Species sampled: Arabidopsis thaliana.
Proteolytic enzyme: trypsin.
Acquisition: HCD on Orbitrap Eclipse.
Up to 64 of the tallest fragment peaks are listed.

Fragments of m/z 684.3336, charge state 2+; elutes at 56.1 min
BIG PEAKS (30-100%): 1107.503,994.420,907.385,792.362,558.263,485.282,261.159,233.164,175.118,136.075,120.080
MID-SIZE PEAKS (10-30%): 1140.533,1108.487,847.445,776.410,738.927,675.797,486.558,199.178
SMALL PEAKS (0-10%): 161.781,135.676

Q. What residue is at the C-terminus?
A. It is arginine (R).

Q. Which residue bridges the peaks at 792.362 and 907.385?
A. Taking the difference yields 115.023, in agreement with aspartate (D), residue mass 115.027.

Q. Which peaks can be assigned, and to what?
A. imm(F) = 120.080; y1 = 175.118; a2 = 233.164; b2 = 261.159; y5 = 558.263; y7 = 792.362; y8 = 907.385; y9 = 994.420; y10 = 1107.503

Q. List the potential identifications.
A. {"FLLSDSFPGNDR": "99%"}

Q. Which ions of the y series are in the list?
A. y1, y5, y7, y8, y9 and y10.

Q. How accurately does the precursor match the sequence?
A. With a calculated m/z of 684.3331, the error comes to +0.7 ppm.

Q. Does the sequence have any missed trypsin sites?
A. Missed sites: 0.

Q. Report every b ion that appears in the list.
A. b2.